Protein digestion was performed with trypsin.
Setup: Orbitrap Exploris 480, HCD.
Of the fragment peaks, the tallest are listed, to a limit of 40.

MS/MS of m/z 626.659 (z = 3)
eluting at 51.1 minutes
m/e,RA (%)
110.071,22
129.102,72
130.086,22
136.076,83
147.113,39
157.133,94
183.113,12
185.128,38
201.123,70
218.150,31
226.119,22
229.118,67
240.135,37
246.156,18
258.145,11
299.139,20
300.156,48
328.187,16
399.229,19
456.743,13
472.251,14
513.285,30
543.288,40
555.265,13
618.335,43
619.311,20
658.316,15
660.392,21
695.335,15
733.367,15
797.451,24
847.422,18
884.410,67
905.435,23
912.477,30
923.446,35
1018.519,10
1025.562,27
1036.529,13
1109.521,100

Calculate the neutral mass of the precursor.
First m/z − 1.00728, then × 3: 1876.955 Da.

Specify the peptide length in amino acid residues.
Peptide length = 17 residues.

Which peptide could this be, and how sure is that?
ALDLVEKPQPEDAPEAR 99%

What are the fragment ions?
[(1109.521, "y10"), (157.133, "a2"), (884.410, "y8"), (300.156, "b3"), (543.288, "y5"), (185.128, "b2"), (619.311, "y11(2+)"), (246.156, "y2"), (847.422, "y15(2+)"), (328.187, "internal-DLV"), (733.367, "y13(2+)"), (658.316, "y6"), (472.251, "y4"), (555.265, "y10(2+)")]

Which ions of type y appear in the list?
y2, y4, y5, y6, y8, y10, y11, y13 and y15.

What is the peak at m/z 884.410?
Identity of m/z 884.410: y8 - the last 8 residues (PEDAPEAR), charge 1+.

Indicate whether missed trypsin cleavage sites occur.
There are none.